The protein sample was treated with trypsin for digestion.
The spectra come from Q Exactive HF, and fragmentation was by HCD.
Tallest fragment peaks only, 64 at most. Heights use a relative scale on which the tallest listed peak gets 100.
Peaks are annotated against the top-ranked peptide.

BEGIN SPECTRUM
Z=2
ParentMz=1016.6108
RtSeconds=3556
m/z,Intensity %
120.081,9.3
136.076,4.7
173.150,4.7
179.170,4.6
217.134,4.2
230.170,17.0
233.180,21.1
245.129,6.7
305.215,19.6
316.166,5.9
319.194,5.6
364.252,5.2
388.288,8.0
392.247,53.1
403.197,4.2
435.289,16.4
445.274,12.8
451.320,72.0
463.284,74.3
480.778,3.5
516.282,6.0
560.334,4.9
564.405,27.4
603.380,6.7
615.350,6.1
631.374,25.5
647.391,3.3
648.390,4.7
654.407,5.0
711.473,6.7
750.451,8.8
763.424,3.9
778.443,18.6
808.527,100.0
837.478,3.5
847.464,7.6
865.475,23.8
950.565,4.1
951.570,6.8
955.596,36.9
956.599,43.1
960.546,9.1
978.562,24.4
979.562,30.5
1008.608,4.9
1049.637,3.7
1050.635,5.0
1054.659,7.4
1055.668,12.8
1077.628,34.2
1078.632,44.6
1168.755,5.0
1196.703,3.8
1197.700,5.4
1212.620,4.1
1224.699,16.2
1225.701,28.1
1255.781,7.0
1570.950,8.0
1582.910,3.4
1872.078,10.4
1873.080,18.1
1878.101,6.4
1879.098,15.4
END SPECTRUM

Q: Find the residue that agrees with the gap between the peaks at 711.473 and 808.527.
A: Measured gap 97.054 versus residue mass 97.053: a match to proline (P).

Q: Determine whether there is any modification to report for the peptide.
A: Yes. To be listed: a TMTpro tag on the N-terminus and a TMTpro tag on K13.

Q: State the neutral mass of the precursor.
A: The value is 2031.207 Da, the product of (m/z − 1.00728) and 2.

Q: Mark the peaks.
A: y1 (451.32), y2 (564.41), y3 (711.47), y4 (808.53), y5 (955.60), y6 (1054.66), b1 (392.25), b2 (463.28), b3 (560.33), b4 (631.37), b5 (778.44), b6 (865.48), b7 (978.56), b8 (1077.63), b9 (1224.70), b2-18 (445.27), b6-18 (847.46), b7-18 (960.55), a1 (364.25), a2 (435.29), a4 (603.38), a5 (750.45), a6 (837.48), a7 (950.57), a8 (1049.64), a9 (1196.70), internal FP-28 (217.13), internal FP (245.13), internal PAF (316.17), internal PAFS (403.20), internal PAFSL (516.28), internal PAFSLV (615.35), F immonium (120.08), tag ion (305.22), y5 iso1 (956.60), b8 iso1 (1078.63), a9 iso1 (1197.70)

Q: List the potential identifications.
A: {"[TMTpro]-SAPAFSLVFPFLK[TMTpro]": "99%"}

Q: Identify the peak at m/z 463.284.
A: At m/z 463.284 the ion is b2, which denotes the first 2 residues (SA), charge 1+.

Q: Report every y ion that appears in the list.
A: y1, y2, y3, y4, y5 and y6.